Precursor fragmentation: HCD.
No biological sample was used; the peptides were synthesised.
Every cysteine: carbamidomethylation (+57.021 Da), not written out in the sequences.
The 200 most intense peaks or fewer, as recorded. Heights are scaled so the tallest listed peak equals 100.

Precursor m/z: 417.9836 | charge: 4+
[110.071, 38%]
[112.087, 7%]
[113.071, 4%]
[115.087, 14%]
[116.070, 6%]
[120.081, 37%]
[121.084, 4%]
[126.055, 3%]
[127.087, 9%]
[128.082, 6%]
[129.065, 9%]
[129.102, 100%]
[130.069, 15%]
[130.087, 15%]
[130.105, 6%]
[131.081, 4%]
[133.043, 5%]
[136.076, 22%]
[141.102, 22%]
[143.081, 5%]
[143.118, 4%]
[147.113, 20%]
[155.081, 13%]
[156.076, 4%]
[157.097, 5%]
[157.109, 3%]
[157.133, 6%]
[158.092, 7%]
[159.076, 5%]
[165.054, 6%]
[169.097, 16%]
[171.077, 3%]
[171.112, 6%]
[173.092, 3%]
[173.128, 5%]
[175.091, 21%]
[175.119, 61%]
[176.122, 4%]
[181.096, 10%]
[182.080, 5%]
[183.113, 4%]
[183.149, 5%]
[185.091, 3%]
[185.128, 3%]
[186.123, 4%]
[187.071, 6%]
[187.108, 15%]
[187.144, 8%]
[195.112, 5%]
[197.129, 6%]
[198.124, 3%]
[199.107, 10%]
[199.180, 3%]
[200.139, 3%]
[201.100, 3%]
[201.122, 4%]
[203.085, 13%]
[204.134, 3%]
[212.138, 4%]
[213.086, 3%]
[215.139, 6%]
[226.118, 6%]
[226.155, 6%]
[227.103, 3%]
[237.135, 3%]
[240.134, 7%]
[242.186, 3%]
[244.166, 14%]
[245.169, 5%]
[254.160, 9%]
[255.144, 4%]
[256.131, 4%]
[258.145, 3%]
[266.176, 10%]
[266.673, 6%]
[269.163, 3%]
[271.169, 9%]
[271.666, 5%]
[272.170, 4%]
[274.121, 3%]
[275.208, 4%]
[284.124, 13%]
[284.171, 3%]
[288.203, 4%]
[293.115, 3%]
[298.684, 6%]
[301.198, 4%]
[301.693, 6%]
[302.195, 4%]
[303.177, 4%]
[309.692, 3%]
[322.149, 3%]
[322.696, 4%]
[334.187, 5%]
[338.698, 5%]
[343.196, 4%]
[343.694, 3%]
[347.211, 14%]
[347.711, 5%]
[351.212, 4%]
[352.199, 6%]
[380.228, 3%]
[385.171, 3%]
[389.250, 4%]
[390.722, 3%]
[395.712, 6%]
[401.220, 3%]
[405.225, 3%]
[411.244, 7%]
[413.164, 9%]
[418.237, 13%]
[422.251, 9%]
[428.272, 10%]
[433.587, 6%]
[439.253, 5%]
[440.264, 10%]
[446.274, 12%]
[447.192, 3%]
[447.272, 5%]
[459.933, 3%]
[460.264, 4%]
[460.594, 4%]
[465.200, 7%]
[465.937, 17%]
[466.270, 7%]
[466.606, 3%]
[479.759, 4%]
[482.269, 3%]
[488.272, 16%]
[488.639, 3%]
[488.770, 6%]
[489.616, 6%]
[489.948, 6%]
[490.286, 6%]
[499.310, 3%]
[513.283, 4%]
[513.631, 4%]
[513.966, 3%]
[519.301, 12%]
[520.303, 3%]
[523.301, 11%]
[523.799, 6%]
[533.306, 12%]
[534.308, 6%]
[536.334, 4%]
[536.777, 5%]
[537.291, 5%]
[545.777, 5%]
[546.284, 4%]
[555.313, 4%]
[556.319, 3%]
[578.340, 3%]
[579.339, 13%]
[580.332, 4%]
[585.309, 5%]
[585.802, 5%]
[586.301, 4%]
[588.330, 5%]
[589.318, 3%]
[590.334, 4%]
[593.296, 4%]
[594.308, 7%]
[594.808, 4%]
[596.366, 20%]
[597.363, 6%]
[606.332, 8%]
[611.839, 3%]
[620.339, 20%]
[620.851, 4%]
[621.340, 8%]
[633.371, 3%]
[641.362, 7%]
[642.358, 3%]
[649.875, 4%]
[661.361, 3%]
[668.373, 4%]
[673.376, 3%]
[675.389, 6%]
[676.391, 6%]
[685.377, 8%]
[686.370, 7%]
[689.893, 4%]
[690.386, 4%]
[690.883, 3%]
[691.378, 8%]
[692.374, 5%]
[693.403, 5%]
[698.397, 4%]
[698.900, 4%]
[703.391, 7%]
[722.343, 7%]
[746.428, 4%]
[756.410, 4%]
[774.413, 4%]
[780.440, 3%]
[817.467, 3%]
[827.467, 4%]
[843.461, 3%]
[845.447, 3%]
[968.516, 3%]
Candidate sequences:
1. MAAPPRPAPSPPAPRR (0.99)
Calculated mass: 1667.9042 Da; Error: +0.6 ppm; Observed mass: 1667.905 Da; Stretches of unproven order: M1-A2, P5-R6, P7-A8, P14-R15
Assignments: y1 (175.119), y3 (428.272), y4 (499.310), y5 (596.366), y5^2+ (298.684), y6^2+ (347.211), y7 (780.440), y8^2+ (439.253), y10^2+ (523.301), y12^2+ (649.875), y12^3+ (433.587), y13^2+ (698.397), y13^3+ (465.937), y14^3+ (489.616), b2 (203.085), b3 (274.121), b12^2+ (585.802), y1-H2O (157.109), y1-NH3 (158.092), y3-NH3 (411.244), y5-NH3 (579.339), y6-NH3 (676.391), y6-NH3^2+ (338.698), y12-NH3^2+ (641.362), y13-NH3^2+ (689.893), b8-H2O (774.413), a2 (175.091), internal-AAP (240.134), internal-APS (256.131), internal-PPR (351.212), internal-APPR (422.251), internal-PPRPA (519.301), internal-PRPAPS (606.332), imm. R-NH3 (112.087), y1 M+1 (176.122), y6^2+ M+1 (347.711), y13^3+ M+1 (466.270), y13^3+ M+2 (466.606), y14^3+ M+1 (489.948), y14^3+ M+2 (490.286), internal-PPRPA M+1 (520.303), y10^2+ M+1 (523.799), b12^2+ M+1 (586.301), y13^2+ M+1 (698.900)